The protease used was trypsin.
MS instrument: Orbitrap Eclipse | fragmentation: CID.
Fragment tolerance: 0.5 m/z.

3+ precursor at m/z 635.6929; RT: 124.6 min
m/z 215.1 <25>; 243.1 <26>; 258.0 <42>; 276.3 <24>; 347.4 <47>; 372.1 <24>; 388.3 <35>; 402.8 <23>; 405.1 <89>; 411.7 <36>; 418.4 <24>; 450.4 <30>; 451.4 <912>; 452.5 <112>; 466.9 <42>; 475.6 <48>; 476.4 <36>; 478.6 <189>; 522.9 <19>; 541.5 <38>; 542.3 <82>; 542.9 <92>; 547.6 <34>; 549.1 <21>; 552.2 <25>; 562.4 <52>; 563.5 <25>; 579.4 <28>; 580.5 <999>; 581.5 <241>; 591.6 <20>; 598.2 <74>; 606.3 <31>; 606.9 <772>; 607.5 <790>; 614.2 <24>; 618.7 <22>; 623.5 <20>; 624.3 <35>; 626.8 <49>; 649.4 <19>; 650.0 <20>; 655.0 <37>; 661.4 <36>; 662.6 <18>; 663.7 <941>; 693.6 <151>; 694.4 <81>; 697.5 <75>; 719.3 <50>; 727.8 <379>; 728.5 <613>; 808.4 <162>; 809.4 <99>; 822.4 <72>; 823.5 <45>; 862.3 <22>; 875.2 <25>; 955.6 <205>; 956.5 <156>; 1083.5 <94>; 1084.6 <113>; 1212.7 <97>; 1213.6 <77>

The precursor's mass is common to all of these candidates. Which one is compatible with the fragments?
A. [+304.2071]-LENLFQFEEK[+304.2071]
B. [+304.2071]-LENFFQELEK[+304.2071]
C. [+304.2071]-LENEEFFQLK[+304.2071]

Which one? B, [+304.2071]-LENFFQELEK[+304.2071].

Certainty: 99%
Annotation: 347.4: y3++, 418.4: b1+, 451.4: y1+, 452.5: y1+ isotope, 478.6: b5++, 542.3: b6++, 562.4: y2-H2O+, 580.5: y2+, 581.5: y2+ isotope, 606.9: b7++, 661.4: b3+, 662.6: b3+ isotope, 663.7: b8++, 693.6: y3+, 694.4: y3+ isotope, 727.8: b9++, 808.4: b4+, 809.4: b4+ isotope, 955.6: b5+, 956.5: b5+ isotope, 1083.5: b6+, 1212.7: b7+, 1213.6: b7+ isotope